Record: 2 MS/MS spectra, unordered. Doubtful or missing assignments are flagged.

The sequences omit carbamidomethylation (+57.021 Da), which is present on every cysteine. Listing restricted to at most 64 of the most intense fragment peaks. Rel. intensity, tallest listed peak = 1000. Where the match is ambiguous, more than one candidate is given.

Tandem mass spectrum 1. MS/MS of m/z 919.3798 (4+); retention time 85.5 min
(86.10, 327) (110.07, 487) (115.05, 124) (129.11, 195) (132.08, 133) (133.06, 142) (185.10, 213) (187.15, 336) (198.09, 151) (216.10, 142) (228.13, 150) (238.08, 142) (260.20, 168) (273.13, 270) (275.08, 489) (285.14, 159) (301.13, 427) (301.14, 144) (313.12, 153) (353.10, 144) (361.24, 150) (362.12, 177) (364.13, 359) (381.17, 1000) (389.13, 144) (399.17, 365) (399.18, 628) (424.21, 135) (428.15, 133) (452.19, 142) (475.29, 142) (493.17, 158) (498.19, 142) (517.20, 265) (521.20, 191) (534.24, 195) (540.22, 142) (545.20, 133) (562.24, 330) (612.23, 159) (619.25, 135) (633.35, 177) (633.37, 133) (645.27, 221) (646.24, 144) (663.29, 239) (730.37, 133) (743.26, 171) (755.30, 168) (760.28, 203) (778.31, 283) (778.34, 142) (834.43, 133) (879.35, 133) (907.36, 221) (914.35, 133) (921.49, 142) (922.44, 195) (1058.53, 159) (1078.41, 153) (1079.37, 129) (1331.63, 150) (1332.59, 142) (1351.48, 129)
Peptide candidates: unassigned

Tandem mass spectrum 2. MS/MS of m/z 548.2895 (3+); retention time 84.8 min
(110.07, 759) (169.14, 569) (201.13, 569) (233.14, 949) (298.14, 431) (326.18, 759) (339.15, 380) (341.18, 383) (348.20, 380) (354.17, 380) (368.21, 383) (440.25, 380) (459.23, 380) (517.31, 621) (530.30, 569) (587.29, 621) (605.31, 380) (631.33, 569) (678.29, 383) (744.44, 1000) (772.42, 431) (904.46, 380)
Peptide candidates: unassigned

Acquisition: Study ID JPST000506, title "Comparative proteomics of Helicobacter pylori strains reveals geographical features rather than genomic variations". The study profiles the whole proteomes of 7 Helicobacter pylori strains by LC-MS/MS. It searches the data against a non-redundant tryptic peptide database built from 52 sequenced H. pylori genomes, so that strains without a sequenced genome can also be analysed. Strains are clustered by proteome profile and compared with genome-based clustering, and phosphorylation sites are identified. enzyme=trypsin. Expect fragment mass errors of up to 0.5 m/z.